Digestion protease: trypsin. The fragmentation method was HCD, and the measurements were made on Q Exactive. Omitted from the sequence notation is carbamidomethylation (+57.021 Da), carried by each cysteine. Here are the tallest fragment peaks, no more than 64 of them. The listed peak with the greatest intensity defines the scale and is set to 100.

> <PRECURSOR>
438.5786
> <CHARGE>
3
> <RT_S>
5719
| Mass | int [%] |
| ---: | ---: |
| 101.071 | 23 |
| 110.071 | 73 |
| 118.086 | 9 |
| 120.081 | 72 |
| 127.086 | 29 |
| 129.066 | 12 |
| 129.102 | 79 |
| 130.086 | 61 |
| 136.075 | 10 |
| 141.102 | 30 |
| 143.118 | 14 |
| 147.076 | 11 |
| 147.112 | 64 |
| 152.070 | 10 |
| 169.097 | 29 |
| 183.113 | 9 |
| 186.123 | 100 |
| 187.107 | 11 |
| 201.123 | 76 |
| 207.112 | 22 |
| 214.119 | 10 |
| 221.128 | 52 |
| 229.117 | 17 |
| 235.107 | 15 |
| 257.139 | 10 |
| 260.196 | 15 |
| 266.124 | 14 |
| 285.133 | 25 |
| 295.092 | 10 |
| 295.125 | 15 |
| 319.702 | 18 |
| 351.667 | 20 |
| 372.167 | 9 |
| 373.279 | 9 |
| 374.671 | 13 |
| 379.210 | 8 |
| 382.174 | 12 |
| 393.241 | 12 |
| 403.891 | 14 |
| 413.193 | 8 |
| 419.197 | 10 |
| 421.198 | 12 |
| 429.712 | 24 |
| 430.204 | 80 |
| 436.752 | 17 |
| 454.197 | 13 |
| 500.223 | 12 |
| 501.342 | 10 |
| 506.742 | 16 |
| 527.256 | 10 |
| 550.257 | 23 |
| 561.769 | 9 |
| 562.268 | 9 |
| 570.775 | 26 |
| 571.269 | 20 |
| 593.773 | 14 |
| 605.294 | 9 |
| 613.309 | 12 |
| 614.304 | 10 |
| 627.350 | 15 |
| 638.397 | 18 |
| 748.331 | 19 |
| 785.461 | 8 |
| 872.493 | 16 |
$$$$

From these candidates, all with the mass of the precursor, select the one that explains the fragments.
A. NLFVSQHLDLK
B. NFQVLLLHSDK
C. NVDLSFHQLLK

C
For the b and y ions, the match counts are 2 for A, 1 for B and 11 for C.

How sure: 99%
Matched peaks: 101.071 imm. Q | 110.071 imm. H | 120.081 imm. F | 129.102 y1-H2O | 130.086 y1-NH3 | 147.112 y1 | 186.123 a2 | 214.119 b2 | 260.196 y2 | 319.702 y5++ | 372.167 SFH internal | 373.279 y3 | 379.210 HQL internal | 393.241 y6++ | 413.193 FHQ internal | 436.752 y7++ | 500.223 SFHQ internal | 501.342 y4 | 638.397 y5 | 785.461 y6 | 872.493 y7